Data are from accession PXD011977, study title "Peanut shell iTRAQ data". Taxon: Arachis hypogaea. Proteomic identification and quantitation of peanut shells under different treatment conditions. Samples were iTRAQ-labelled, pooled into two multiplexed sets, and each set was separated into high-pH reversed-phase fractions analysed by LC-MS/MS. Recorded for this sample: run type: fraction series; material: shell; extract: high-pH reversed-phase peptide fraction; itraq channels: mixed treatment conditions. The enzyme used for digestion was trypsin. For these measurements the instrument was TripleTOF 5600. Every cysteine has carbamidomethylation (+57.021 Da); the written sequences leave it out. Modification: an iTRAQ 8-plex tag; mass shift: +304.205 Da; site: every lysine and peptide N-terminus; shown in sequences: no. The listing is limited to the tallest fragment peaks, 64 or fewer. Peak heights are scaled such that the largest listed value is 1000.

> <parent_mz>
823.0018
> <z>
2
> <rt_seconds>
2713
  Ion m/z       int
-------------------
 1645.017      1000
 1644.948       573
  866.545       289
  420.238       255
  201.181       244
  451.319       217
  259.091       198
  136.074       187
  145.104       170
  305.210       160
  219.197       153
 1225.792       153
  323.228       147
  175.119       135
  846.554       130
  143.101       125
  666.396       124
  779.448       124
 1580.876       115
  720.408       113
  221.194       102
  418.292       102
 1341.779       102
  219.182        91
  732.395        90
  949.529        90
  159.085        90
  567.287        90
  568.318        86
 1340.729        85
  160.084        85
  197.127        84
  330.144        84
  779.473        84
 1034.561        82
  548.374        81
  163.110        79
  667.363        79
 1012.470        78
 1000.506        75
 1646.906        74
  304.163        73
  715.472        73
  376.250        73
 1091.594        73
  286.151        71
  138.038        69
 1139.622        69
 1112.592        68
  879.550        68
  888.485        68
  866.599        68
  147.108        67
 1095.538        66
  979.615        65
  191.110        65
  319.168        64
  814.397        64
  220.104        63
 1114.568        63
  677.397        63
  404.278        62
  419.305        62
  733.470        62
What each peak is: y1 at 175.119, tag ion at 305.210, b1 at 420.238, y8 at 866.545
Leading candidate: DFVIPITGPLIR [90%]
Mods: only the fixed ones
Molecular formula: C71[13C]7H129N18[15N]O19
Monoisotopic mass: 1643.9917 Da
Precursor error: -1.6 ppm
Explained intensity: 11%
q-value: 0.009
Observed mass: 1643.989 Da
Residues the ladder does not order: F2-I4, P5-I11